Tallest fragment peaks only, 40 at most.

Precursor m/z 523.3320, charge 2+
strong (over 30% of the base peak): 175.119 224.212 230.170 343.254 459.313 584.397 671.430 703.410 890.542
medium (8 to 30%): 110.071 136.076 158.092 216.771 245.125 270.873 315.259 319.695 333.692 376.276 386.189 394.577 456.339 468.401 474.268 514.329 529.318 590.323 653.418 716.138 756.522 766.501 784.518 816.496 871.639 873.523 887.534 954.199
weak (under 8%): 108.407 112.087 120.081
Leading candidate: [TMT6plex]-LLQSLSR
Match probability: 60%
Runners-up: [TMT6plex]-LLQSISR (confidence 30%); [TMT6plex]-ILQSLSR (confidence 5%)
These differ only by I and L, which have the same mass.
Measured neutral mass: 1044.649 Da
Matched peaks under the best match: Imm-R-NH3 (112.087), y(1)-NH3 (158.092), y(1) (175.119), tag ion (230.170), y(2)-NH3 (245.125), a(1) (315.259), b(1) (343.254), b(2) (456.339), precursor-H2O^2+ (514.329), b(3) (584.397), y(5) (590.323), b(4)-H2O (653.418), b(4) (671.430), y(6) (703.410), a(5) (756.522), b(5)-H2O (766.501), b(5) (784.518)

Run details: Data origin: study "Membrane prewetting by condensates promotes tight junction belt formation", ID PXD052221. The sample analysed here came from Canis lupus familiaris. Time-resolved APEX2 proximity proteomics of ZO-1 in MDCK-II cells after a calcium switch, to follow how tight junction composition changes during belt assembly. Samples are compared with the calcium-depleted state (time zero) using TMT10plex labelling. Sample details: strain: MDCK-II. The peptides come from proteins digested with trypsin. Instrument | Orbitrap Fusion Lumos.